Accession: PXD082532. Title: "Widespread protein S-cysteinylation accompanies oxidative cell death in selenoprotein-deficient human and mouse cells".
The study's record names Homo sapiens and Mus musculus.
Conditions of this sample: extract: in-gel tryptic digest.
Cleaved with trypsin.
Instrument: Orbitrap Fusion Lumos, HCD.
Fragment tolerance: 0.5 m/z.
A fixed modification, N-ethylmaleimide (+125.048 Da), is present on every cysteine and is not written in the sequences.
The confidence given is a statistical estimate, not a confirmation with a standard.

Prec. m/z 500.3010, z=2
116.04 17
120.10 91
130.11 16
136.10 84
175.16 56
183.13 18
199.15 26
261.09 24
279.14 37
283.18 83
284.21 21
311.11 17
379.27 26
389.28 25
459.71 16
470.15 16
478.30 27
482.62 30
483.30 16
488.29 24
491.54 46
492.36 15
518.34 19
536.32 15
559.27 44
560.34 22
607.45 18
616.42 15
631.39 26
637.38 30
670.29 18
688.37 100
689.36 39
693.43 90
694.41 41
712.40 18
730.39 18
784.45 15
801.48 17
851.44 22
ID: (ac)-RAVLETIR
Estimated confidence: 85%
Close rivals: something else - 15%
Chemical formula: C43H78N14O13
Monoisotopic mass: 998.5873 Da
Measured neutral mass: 998.587 Da
Stretches of unproven order: none
Labelled peaks: 175.16: y1, 199.15: b1, 389.28: y3, 491.54: parent-18^2+, 518.34: y4, 631.39: y5, 712.40: b6, 730.39: y6, 784.45: y7-17, 801.48: y7